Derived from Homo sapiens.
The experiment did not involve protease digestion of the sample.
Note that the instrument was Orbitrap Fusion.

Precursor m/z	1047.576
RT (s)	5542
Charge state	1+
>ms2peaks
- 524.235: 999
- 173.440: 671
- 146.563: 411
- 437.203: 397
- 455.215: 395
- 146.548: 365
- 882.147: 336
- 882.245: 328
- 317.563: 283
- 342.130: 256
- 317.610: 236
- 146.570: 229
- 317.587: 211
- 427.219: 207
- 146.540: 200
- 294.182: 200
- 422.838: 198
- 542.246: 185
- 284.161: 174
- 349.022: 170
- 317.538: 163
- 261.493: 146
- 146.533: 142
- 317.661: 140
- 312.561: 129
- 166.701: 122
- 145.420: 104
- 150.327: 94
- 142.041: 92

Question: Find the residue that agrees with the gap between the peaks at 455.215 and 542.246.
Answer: A difference of 87.031 is observed; it matches serine (S), residue mass 87.032.

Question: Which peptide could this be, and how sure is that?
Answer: [Gln->pyro-Glu]-QETLSVLKF [confident, 99%]

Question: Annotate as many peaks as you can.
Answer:
* 294.18 = y2
* 342.13 = b3
* 455.22 = b4
* 542.25 = b5
* 437.20 = b4-H2O
* 524.24 = b5-H2O
* 427.22 = a4

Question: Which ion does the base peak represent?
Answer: You are looking at b5-H2O at m/z 524.235, which corresponds to the first 5 residues (QETLS), charge 1+ after loss of water.

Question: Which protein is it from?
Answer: Methyltransferase HEMK2 (HEMK2, Q9Y5N5), residues 203 to 211.

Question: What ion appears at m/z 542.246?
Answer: The signal at m/z 542.246 corresponds to b5, namely the first 5 residues (QETLS), charge 1+.